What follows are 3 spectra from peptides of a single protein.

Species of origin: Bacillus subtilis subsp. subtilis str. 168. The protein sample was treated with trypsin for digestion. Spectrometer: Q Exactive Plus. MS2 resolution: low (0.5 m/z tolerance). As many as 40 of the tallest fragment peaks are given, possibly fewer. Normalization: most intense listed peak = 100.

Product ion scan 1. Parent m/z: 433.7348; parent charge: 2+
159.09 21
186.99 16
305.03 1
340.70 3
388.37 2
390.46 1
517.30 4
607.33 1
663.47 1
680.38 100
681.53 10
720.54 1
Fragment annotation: 159.09 (a2) | 186.99 (b2) | 340.70 (y5++) | 388.37 (y3) | 517.30 (y4) | 680.38 (y5) | 681.53 (y5 iso1)
Best match: SVYELQK (high)

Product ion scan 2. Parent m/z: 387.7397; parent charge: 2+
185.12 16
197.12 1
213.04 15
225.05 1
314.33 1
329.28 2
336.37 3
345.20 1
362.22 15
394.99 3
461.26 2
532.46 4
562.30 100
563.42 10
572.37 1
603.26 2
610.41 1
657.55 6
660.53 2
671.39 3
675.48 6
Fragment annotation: 185.12 (a2) | 213.04 (b2) | 562.30 (y5) | 563.42 (y5 iso1) | 657.55 (y6-H2O) | 675.48 (y6)
Best match: VITNSLK (high)

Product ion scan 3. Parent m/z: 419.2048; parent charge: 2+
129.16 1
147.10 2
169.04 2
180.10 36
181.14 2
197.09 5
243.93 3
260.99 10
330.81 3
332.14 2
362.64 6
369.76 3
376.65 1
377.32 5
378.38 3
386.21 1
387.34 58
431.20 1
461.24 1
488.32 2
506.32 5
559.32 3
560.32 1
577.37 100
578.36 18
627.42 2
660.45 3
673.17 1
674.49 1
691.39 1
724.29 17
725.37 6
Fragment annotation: 260.99 (b2) | 332.14 (b3) | 362.64 (y6++) | 377.32 (y3) | 461.24 (b4) | 506.32 (y4) | 559.32 (y5-H2O) | 577.37 (y5) | 578.36 (y5 iso1) | 724.29 (y6) | 725.37 (y6 iso1)
Best match: LM(ox)AETEK (high)

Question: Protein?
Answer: DNA topoisomerase 4 subunit A (parC, Q45066).

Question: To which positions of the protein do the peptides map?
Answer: SVYELQK (364-370), VITNSLK (465-471), LMAETEK (758-764).

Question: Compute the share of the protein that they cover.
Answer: They cover 3% of the protein, 21 of its 806 residues.